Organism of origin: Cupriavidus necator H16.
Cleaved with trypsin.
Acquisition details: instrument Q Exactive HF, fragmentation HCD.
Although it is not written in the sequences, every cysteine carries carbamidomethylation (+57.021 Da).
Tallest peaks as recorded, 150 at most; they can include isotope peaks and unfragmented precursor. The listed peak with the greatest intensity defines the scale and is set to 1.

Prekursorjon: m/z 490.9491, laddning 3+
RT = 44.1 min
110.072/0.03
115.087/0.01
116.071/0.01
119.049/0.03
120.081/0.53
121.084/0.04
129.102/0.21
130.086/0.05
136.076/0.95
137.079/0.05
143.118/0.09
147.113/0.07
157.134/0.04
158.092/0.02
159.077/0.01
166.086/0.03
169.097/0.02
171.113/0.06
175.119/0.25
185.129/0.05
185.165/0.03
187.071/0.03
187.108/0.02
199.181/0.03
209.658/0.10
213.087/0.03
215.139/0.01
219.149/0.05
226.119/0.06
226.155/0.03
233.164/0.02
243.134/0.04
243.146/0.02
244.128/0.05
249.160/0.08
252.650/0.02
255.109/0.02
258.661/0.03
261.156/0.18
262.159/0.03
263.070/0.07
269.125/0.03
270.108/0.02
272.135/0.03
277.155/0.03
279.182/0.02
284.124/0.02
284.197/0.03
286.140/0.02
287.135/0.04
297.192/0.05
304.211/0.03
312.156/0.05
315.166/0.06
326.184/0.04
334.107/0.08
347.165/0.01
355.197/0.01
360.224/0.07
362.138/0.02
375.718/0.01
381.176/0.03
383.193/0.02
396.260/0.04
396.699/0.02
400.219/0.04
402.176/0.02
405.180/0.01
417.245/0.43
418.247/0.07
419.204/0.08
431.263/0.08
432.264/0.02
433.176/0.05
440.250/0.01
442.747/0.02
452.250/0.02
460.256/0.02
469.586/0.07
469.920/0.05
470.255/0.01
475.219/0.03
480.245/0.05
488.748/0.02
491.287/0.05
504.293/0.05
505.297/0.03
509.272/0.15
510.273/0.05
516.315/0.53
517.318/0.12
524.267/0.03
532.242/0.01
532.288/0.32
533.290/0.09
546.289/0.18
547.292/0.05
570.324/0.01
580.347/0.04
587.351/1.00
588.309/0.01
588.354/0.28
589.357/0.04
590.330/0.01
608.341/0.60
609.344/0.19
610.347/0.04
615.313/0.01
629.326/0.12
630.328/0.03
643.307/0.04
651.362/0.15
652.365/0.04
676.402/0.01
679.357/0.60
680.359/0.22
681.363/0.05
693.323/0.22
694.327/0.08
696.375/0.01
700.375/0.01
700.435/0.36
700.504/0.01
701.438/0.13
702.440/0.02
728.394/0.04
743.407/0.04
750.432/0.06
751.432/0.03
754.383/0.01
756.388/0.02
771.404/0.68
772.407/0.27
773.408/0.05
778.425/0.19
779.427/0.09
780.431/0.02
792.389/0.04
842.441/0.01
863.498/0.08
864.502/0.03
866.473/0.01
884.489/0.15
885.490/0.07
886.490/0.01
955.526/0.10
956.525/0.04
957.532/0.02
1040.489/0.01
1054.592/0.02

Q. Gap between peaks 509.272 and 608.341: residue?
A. Measured gap 99.069 versus residue mass 99.068: a match to valine (V).

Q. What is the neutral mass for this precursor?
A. M = (m/z − 1.00728) × 3 = 1469.825 Da.

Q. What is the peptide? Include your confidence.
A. KPAPDVYLAVLER
ID confidence: 99%
Lower-ranked matches: nothing close

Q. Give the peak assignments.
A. 175.12 = y1, 417.25 = y3, 516.32 = y4, 258.66 = y4++, 587.35 = y5, 700.44 = y6, 863.50 = y7, 226.16 = b2, 297.19 = b3, 509.27 = b5, 608.34 = b6, 771.40 = b7, 884.49 = b8, 442.75 = b8++, 955.53 = b9, 1054.59 = b10, 158.09 = y1-NH3, 287.14 = y2-NH3, 400.22 = y3-NH3, 570.32 = y5-NH3, 279.18 = b3-H2O, 590.33 = b6-H2O, 754.38 = b7-NH3, 866.47 = b8-H2O, 580.35 = a6, 743.41 = a7, 143.12 = internal-AV-CO, 157.13 = internal-LA-CO, 169.10 = internal-PA, 171.11 = internal-AV, 185.13 = internal-LA, 213.09 = internal-PD, 215.14 = internal-LE-CO, 243.13 = internal-LE, 249.16 = internal-YL-CO, 277.16 = internal-YL, 284.12 = internal-APD, 284.20 = internal-LAV, 312.16 = internal-PDV, 381.18 = internal-PAPD, 383.19 = internal-APDV, 475.22 = internal-PDVY, 480.25 = internal-PAPDV, 643.31 = internal-PAPDVY, 136.08 = Imm-Y, 137.08 = Imm-Y M+1, 418.25 = y3 M+1, 510.27 = b5 M+1, 517.32 = y4 M+1, 588.35 = y5 M+1, 589.36 = y5 M+2, 609.34 = b6 M+1, 610.35 = b6 M+2, 701.44 = y6 M+1, 702.44 = y6 M+2, 772.41 = b7 M+1, 773.41 = b7 M+2, 864.50 = y7 M+1, 885.49 = b8 M+1, 886.49 = b8 M+2, 956.53 = b9 M+1, 957.53 = b9 M+2
Probably mixed in: DRFLFVM[Oxidation]DAVNK, 3+, precursor 490.92. Ions: 147.11 = y1, 261.16 = y2, 272.14 = b2, 360.22 = y3, 419.20 = b3, 431.26 = y4, 532.29 = b4, 546.29 = y5, 679.36 = b5, 693.32 = y6, 778.43 = b6, 792.39 = y7, 1040.49 = b8